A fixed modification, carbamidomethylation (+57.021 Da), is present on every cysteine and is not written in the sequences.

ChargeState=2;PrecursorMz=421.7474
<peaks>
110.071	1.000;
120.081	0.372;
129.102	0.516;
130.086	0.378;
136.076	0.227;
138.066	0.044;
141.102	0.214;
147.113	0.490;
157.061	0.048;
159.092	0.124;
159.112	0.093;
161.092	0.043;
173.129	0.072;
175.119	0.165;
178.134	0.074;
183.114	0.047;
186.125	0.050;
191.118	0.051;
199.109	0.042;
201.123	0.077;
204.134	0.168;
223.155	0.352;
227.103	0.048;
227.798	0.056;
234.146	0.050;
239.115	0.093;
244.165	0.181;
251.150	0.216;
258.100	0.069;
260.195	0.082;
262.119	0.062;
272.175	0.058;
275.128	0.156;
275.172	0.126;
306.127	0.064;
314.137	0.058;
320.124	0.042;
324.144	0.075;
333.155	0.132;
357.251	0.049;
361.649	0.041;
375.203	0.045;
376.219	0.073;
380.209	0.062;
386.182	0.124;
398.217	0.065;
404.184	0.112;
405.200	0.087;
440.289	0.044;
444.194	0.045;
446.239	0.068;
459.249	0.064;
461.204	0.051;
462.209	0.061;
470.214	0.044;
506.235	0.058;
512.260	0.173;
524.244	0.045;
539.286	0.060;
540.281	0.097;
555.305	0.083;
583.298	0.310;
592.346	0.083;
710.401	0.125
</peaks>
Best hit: HIFNAIK
Confidence: almost certain, 99%
Mods: none
Chemical formula: C40H63N11O9
Monoisotopic mass: 841.4810 Da
Cleavages seen: 5 of 6
Protein match: Rab5 GDP/GTP exchange factor (Rabgef1, Q9JM13)
Species: Mus musculus
Stretches of unproven order: H1-I2
Peak assignments: 110.071: imm. H, 120.081: imm. F, 129.102: y1-H2O, 130.086: y1-NH3, 147.113: y1, 223.155: a2, 251.150: b2, 260.195: y2, 262.119: int FN, 333.155: int FNA, 375.203: int IFN, 380.209: b3-H2O, 398.217: b3, 446.239: int IFNA, 512.260: b4, 555.305: a5, 583.298: b5, 592.346: y5

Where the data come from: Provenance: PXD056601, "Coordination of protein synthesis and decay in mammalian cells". The biological material was derived from Mus musculus. The peptides result from digestion with trypsin. Spectra were acquired by HCD fragmentation; the instrument was Orbitrap Exploris 480.